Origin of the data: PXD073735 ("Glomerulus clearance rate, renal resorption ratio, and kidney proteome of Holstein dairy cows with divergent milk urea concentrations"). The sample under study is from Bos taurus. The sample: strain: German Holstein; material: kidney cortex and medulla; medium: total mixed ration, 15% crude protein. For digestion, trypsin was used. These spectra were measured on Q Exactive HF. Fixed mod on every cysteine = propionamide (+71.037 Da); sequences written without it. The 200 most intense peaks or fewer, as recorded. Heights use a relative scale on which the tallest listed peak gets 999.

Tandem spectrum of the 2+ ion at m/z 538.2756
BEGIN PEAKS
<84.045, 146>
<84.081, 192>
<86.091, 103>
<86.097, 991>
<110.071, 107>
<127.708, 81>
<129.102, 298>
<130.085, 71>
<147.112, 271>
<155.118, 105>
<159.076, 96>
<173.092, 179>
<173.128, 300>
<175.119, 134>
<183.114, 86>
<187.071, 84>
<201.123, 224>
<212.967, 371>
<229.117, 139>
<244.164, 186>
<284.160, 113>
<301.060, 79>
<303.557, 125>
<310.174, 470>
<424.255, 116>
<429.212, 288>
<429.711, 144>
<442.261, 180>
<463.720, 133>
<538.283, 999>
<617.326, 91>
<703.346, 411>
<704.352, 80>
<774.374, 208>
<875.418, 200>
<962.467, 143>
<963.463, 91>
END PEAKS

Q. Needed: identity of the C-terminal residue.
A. K, lysine.

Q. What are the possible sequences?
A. LSTASCPTPK
Confidence: 99%

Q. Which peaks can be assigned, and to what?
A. 147.11 [y1+], 244.16 [y2+], 442.26 [y4+], 703.35 [y6+], 774.37 [y7+], 875.42 [y8+], 962.47 [y9+], 201.12 [b2+], 129.10 [y1-H2O+], 130.09 [y1-NH3+], 424.26 [y4-H2O+], 429.21 [y8-H2O++], 183.11 [b2-H2O+], 284.16 [b3-H2O+], 173.13 [a2+], 159.08 [internal-AS], 173.09 [internal-TA], 84.08 [Imm-K-NH3], 86.10 [Imm-L/I], 429.71 [y8-H2O++ M+1], 704.35 [y6+ M+1], 963.46 [y9+ M+1]

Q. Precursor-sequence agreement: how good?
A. The error is -1.2 ppm relative to the theoretical m/z of 538.2762.

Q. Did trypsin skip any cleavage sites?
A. No missed sites.

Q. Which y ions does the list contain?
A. y1, y2, y4, y6, y7, y8 and y9.